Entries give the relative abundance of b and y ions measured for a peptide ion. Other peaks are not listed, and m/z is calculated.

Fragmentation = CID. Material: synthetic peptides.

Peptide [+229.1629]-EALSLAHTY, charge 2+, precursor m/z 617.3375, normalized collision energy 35
283.129 40 y2
359.213 20 b1
402.716 20 y7^2
420.188 100 y3
430.250 30 b2
476.277 679 b7^2
491.225 40 y4
526.801 999 b8^2
543.334 40 b3
604.309 20 y5
630.366 40 b4
691.341 10 y6
743.450 150 b5
814.487 709 b6
875.462 10 y8
951.546 70 b7

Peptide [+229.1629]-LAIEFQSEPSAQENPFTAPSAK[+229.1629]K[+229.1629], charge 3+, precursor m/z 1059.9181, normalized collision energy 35
343.254 30 b1
376.276 40 y1
402.789 10 y3^2
414.291 80 b2
494.831 180 y5^2
527.375 90 b3
530.350 80 y6^2
580.874 50 y7^2
654.408 20 y8^2
656.418 160 b4
702.934 480 y9^2
733.534 60 y2
759.956 170 y10^2
803.486 160 b5
804.571 70 y3
824.477 80 y11^2
888.506 50 y12^2
891.603 70 y4
924.025 70 y13^2
931.545 220 b6
967.541 20 y14^2
988.656 999 y5
1016.067 370 y15^2
1018.577 160 b7
1080.589 50 y16^2
1124.105 140 y17^2
1147.620 779 b8
1160.740 220 y7
1188.134 50 y18^2
1244.672 20 b9
1261.668 190 y19^2
1307.809 60 y8
1326.189 80 y20^2
1331.704 60 b10
1382.732 80 y21^2
1401.739 120 b22^2
1402.742 150 b11
1404.861 330 y9
1418.250 100 y22^2
1518.904 80 y10
1530.800 80 b12
1647.947 60 y11
1659.843 130 b13
1773.886 270 b14
1776.006 60 y12

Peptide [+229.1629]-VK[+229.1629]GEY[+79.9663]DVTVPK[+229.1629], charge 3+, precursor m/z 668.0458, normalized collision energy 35
237.168 10 y2^2
329.239 50 b1
343.752 100 b2^2
372.263 30 b3^2
376.276 80 y1
436.784 100 b4^2
473.328 999 y2
558.299 30 b5^2
572.397 100 y3
615.812 759 b6^2
630.310 50 y8^2
658.820 20 y9^2
673.445 70 y4
686.497 20 b2
715.870 210 b8^2
743.518 50 b3
765.404 290 b9^2
772.513 200 y5
837.449 90 y10^2
887.540 50 y6
1130.570 10 y7
1316.634 20 y9

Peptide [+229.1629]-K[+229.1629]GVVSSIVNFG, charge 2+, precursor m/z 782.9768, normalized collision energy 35
465.313 40 b5^2
508.829 200 b6^2
565.371 370 b7^2
587.428 20 b1
614.905 519 b8^2
671.927 999 b9^2
723.367 20 y7
743.518 30 b3
842.586 40 b4
929.618 10 b5
1016.650 20 b6
1129.734 30 b7
1228.803 30 b8

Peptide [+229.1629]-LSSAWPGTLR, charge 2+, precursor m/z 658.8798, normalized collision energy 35
288.203 20 y2
343.254 350 b1
389.251 10 y3
400.724 10 y7^2
430.286 170 b2
446.272 20 y4
487.756 10 y9^2
517.318 170 b3
543.325 450 y5
588.355 509 b4
729.404 190 y6
774.435 999 b5
800.441 160 y7
871.488 20 b6
887.473 220 y8
928.509 50 b7
974.505 769 y9
1029.557 130 b8
1142.641 180 b9

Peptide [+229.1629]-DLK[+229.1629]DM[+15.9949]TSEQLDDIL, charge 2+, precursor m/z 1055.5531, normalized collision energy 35
345.197 40 b1
633.344 10 b7^2
697.866 40 b8^2
761.895 70 b9^2
815.539 50 b3
818.437 90 b10^2
826.916 50 y12^2
845.425 20 y7
875.950 370 b11^2
930.566 220 b4
932.457 10 y8
933.464 999 b12^2
990.006 460 b13^2
1033.505 50 y9
1180.540 20 y10
1265.681 10 b7
1394.724 30 b8
1522.782 20 b9
1765.909 30 y13

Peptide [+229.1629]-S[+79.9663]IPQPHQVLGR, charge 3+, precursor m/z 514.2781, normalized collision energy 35
175.119 80 y1
232.140 50 y2
345.224 120 y3
355.209 140 y6^2
397.169 120 b1
403.735 999 y7^2
444.293 330 y4
467.764 40 y8^2
485.241 300 b6^2
516.291 10 y9^2
549.271 240 b7^2
572.352 829 y5
598.805 200 b8^2
607.305 50 b3
655.347 130 b9^2
683.858 30 b10^2
709.410 190 y6
735.364 629 b4
806.463 500 y7
934.522 10 y8

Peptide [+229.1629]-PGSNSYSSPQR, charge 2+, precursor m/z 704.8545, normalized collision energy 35
303.178 30 y2
384.244 140 b2
400.230 210 y3
469.720 110 y8^2
471.276 120 b3
487.262 170 y4
513.236 20 y9^2
541.747 10 y10^2
574.294 230 y5
585.319 250 b4
672.351 759 b5
737.358 140 y6
824.390 240 y7
835.415 370 b6
922.447 509 b7
938.433 170 y8
1009.479 999 b8
1025.465 130 y9
1082.486 210 y10
1106.532 20 b9
1234.590 460 b10

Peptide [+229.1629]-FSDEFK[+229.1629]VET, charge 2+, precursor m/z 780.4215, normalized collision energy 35
377.239 60 b1
464.271 30 b2
579.298 430 b3
592.306 30 y8^2
606.837 160 b6^2
656.371 340 b7^2
705.434 60 y4
708.340 130 b4
720.892 999 b8^2
852.503 80 y5
855.409 40 b5
981.545 300 y6
1096.572 30 y7
1183.604 70 y8
1212.667 10 b6

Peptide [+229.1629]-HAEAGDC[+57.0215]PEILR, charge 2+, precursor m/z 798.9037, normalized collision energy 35
288.203 10 y2
367.229 210 b1
401.287 110 y3
438.266 140 b2
485.716 30 b7^2
530.330 20 y4
534.242 10 b8^2
567.309 280 b3
598.764 150 b9^2
627.382 80 y5
638.346 130 b4
655.306 40 b10^2
695.367 40 b5
711.848 50 b11^2
787.413 999 y6
810.394 809 b6
902.440 30 y7
959.461 130 y8
970.425 140 b7
1030.499 240 y9
1159.541 160 y10
1196.520 100 b9
1230.578 340 y11
1309.604 40 b10
1422.688 80 b11

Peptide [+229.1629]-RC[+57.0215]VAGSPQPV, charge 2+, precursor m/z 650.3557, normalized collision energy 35
215.139 180 y2
386.271 20 b1
387.218 10 b5^2
430.734 40 b6^2
440.250 60 y4
479.261 50 b7^2
527.282 20 y5
543.290 999 b8^2
584.304 20 y6
591.816 100 b9^2
645.370 10 b3
716.407 60 b4
773.429 40 b5
860.461 130 b6
1085.572 440 b8